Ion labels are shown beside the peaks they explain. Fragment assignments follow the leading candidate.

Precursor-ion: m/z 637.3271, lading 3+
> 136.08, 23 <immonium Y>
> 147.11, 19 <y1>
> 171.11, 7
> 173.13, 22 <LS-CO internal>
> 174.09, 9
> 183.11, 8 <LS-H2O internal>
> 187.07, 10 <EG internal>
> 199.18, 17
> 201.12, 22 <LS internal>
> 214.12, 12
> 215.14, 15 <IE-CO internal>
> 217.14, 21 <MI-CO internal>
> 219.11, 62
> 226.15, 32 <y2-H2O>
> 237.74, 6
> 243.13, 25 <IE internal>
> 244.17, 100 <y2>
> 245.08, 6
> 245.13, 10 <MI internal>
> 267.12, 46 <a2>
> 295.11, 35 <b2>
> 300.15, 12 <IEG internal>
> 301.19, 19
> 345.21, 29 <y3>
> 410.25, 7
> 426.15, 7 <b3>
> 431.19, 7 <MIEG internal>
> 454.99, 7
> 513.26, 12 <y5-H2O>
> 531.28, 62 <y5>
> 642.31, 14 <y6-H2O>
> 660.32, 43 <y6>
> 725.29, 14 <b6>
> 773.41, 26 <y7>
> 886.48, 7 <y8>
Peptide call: YMMIEGVLSLLEGETPK (99%)
Molecular formula: C85H140N18O27S2
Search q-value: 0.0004
Order not shown by the fragments: Y1-M2, I4-G6, V7-S9, G13-E14

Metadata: The sample analysed here came from Priestia megaterium NBRC 15308 = ATCC 14581. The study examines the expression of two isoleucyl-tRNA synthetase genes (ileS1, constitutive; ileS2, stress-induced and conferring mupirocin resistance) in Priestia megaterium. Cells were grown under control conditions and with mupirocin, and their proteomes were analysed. Sample details: strain: NBRC 15308 (ATCC 14581). Proteolysis: trypsin. The instrument used was Q Exactive.